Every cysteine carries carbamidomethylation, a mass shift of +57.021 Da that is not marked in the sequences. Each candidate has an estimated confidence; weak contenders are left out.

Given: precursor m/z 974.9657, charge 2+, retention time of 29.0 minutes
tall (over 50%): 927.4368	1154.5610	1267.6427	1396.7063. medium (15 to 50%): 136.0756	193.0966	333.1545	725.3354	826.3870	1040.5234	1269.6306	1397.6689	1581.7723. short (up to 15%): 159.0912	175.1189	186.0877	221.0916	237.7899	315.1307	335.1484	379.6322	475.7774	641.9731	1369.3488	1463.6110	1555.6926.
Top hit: GYFGQEINLTTYNLCR - 99%
Modifications: only the fixed ones | Theoretical neutral mass: 1947.9149 Da | Error: +1.0 ppm | Intensity explained: 77% | Bond coverage: 11 of 15
Interpreted peaks:
175.1189 → y1
335.1484 → y2
725.3354 → y5
826.3870 → y6
927.4368 → y7
1040.5234 → y8
1154.5610 → y9
1267.6427 → y10
1396.7063 → y11
1581.7723 → y13
221.0916 → b2
193.0966 → a2
186.0877 → internal GQ
315.1307 → internal GQE
333.1545 → internal FGQ
136.0756 → imm Y

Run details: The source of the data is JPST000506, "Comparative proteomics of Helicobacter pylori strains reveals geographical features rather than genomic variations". Recorded for this sample: organism: Helicobacter pylori. The sample was digested using trypsin.